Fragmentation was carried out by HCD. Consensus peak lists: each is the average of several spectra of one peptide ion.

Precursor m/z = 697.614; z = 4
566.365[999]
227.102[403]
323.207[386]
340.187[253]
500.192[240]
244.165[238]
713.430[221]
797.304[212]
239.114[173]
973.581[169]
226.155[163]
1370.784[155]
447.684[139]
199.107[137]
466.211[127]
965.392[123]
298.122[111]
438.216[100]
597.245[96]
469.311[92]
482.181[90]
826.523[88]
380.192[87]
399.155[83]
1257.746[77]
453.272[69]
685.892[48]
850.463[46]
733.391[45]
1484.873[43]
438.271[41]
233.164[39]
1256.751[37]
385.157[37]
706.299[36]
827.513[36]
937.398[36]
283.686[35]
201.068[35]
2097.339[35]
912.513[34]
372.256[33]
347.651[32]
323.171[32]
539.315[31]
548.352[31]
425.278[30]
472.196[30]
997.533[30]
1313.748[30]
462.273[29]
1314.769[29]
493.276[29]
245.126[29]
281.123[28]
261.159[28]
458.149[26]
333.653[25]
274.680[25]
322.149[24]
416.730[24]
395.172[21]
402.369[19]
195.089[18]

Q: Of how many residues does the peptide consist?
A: A total of 26 residues.

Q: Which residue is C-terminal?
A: Lysine (K)

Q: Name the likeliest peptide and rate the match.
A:
- THTC[Carbamidomethyl]PPCPAPELLGGPSVFLFPPKPK 0.99

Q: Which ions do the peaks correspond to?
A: 566.365 y5, 227.102 int. PE, 323.207 int. PPK, 340.187 int. PEL, 500.192 b4, 244.165 y2, 713.430 y6, 797.304 b7, 239.114 b2, 973.581 y8, 226.155 y2-H2O, 1370.784 y13, 447.684 b8^2, 199.107 int. PE-CO, 466.211 int. PPCPA, 965.392 b9, 298.122 int. PPC, 597.245 b5, 469.311 y4, 482.181 b4-H2O, 826.523 y7, 399.155 b7^2, 453.272 int. PELL, 685.892 y13^2, 233.164 int. FL-CO, 1256.751 y11, 827.513 y7+i, 937.398 a9, 283.686 y5^2, 201.068 int. PC, 372.256 y3, 347.651 b6^2, 472.196 a4, 1313.748 y12, 1314.769 y12+i, 245.126 int. FP, 261.159 int. FL, 458.149 int. C[Carbamidomethyl]PPC, 322.149 b3-H2O, 395.172 int. PPCP

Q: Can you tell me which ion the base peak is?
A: The m/z 566.365 peak is y5, meaning the last 5 residues (PPKPK), charge 1+.

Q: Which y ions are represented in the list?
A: y2, y3, y4, y5, y6, y7, y8, y11, y12 and y13.

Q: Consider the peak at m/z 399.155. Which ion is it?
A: The peak at m/z 399.155 is the ion b7^2, which here means the first 7 residues (THTCPPC), charge 2+.

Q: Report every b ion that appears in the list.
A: b2, b4, b5, b6, b7, b8 and b9.